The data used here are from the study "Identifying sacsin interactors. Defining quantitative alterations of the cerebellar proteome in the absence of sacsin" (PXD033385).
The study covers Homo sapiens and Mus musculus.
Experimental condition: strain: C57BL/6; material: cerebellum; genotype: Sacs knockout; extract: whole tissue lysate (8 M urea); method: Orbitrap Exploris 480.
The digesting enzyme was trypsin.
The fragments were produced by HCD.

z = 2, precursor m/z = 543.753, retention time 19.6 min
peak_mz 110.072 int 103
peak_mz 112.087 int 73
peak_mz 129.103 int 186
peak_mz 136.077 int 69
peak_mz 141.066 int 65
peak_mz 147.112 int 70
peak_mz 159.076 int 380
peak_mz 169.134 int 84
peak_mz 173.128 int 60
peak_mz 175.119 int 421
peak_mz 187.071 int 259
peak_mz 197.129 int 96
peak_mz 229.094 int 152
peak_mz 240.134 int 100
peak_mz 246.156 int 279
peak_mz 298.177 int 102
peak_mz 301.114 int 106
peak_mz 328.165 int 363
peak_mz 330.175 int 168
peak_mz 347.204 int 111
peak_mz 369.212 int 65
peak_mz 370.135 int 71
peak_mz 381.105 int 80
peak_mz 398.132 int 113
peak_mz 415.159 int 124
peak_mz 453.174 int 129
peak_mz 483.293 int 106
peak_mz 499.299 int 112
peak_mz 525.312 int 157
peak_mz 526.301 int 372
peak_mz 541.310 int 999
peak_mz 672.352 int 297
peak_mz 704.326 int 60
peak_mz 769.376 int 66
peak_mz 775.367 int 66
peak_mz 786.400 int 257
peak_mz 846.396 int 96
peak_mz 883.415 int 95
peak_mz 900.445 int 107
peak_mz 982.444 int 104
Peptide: DANNMP(+15.99)VT(-18.01)AR [50%]; DANNM(+15.99)PVT(-18.01)AR [20%]
Precursor neutral mass: 1085.491 Da
Fragment matches, taking the likeliest candidate:
mz,ion
112.087,imm. R-NH3
159.076,a2
175.119,y1
187.071,b2
229.094,int NN
246.156,y2
301.114,b3
328.165,y6-NH3^2
398.132,b4-NH3
415.159,b4
541.310,y5
672.352,y6
786.400,y7
883.415,y8-NH3
900.445,y8